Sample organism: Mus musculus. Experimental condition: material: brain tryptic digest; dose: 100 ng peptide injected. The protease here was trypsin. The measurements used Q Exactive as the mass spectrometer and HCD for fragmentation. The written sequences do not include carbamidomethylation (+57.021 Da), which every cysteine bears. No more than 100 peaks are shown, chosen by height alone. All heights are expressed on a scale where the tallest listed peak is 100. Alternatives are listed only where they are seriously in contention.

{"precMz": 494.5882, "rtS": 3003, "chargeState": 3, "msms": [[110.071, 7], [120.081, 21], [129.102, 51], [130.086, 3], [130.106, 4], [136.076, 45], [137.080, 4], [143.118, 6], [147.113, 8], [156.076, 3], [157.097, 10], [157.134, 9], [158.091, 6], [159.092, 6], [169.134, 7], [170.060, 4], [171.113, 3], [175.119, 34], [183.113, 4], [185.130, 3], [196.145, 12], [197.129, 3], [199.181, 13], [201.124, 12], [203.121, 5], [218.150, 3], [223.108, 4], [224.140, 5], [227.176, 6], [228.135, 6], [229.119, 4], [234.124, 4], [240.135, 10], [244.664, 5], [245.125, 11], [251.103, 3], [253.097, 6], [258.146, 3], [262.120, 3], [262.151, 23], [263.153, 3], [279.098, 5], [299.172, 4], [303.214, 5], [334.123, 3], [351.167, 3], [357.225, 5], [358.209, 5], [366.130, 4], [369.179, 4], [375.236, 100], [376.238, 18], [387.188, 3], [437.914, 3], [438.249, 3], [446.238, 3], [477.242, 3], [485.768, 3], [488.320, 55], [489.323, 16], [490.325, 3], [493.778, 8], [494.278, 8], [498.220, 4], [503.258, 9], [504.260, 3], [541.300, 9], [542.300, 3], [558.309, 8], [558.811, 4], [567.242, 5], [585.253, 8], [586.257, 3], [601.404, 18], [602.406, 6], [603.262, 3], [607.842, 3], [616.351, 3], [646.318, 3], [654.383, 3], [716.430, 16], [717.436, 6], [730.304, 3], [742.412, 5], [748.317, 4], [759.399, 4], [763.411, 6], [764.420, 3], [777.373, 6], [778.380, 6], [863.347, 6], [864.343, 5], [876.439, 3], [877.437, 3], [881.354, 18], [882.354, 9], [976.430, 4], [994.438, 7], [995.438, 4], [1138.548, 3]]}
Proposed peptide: EKEESYDLILSR - 0.99
Formula: C64H104N16O24
Precursor mass error: +1.2 ppm
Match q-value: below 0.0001
Taxon: Mus musculus
Neutral mass: 1480.743 Da
Residues the ladder does not order: E1-K2, E4-S5
Fragment annotation: 136.076 [imm. Y], 137.080 [imm. Y M+1], 158.091 [y1-NH3], 175.119 [y1], 183.113 [internal LS-H2O], 199.181 [internal LI-CO], 201.124 [internal LS], 223.108 [internal SY-CO], 227.176 [internal LI], 229.119 [internal DL], 240.135 [b2-H2O], 244.664 [y4^2], 245.125 [y2-NH3], 251.103 [internal SY], 258.146 [b2], 262.151 [y2], 263.153 [y2 M+1], 279.098 [internal YD], 357.225 [y3-H2O], 358.209 [y3-NH3], 366.130 [internal SYD], 369.179 [b3-H2O], 375.236 [y3], 376.238 [y3 M+1], 387.188 [b3], 488.320 [y4], 489.323 [y4 M+1], 490.325 [y4 M+2], 498.220 [b4-H2O], 585.253 [b5-H2O], 586.257 [b5-H2O M+1], 601.404 [y5], 602.406 [y5 M+1], 603.262 [b5], 716.430 [y6], 717.436 [y6 M+1], 748.317 [b6-H2O], 863.347 [b7-H2O], 864.343 [b7-H2O M+1], 881.354 [b7], 882.354 [b7 M+1], 976.430 [b8-H2O], 994.438 [b8], 995.438 [b8 M+1]